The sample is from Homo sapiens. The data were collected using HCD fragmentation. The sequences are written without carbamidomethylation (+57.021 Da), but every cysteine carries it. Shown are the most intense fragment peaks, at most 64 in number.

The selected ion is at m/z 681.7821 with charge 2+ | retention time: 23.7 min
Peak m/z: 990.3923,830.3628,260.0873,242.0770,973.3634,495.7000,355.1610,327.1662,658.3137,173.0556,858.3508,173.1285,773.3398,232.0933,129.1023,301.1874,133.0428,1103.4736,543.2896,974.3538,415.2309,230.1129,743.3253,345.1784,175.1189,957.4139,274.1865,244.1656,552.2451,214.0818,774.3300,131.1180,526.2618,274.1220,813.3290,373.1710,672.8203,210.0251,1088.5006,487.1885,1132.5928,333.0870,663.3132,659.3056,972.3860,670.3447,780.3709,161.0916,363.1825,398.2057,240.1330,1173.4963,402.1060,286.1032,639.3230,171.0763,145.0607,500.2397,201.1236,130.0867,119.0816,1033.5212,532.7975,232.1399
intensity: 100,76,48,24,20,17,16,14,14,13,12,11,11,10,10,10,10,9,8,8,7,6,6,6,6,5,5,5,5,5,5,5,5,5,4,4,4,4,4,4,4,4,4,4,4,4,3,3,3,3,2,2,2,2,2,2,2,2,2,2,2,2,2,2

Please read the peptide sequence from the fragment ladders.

Neutral mass 1361.550 Da (precursor m/z 681.7821, 2+).

The y series goes from the C-terminus, and its starting value is water plus a proton (19.018):
y2 244.1656: +225.1478 = possibly K + P
y3 301.1874: +57.0218 = G
y4 415.2309: +114.0435 = N
y5 543.2896: +128.0587 = Q
y6 658.3137: +115.0241 = D
y7 773.3398: +115.0261 = D
y8 830.3628: +57.0230 = G
y9 990.3923: +160.0295 = C(+57.02)
y10 1103.4736: +113.0813 = L/I
What remains between the final y ion and the whole peptide (MH+)? 259.08 = possibly C(+57.02) + V, or M + Q

b ions in order from the N-terminus, measured from a proton (1.007):
b2 173.0556: +172.0483 = possibly D + G
b3 260.0873: +87.0317 = S
b4 373.1710: +113.0837 = L/I

Result: [gap 172.0483]SLCGDDQNG[gap 225.1478], incomplete where a mass is shown. L = Leu or Ile.

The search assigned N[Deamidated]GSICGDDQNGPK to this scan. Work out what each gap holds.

N[Deamidated]G accounts for the 172.0483 gap (calc. 172.048).
PK accounts for the 225.1478 gap (calc. 225.148).
The peptide's calculated mass is 1361.552 Da.

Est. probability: 99%
Ion assignments: y1-H2O = 129.10, y1-NH3 = 130.09, imm C(cam) = 133.04, a2 = 145.06, b2 = 173.06, internal SI-CO = 173.13, internal SI = 201.12, a3 = 232.09, b3-H2O = 242.08, y2 = 244.17, b3 = 260.09, internal IC = 274.12, y3 = 301.19, internal CGD = 333.09, a4 = 345.18, b4-H2O = 355.16, b4 = 373.17, y4-NH3 = 398.21, y4 = 415.23, y9-NH3^2 = 487.19, y9^2 = 495.70, y5-NH3 = 526.26, y5 = 543.29, y10^2 = 552.25, y6 = 658.31, y7 = 773.34, y8-NH3 = 813.33, y8 = 830.36, y9-H2O = 972.39, y9-NH3 = 973.36, y9 = 990.39, y10 = 1103.47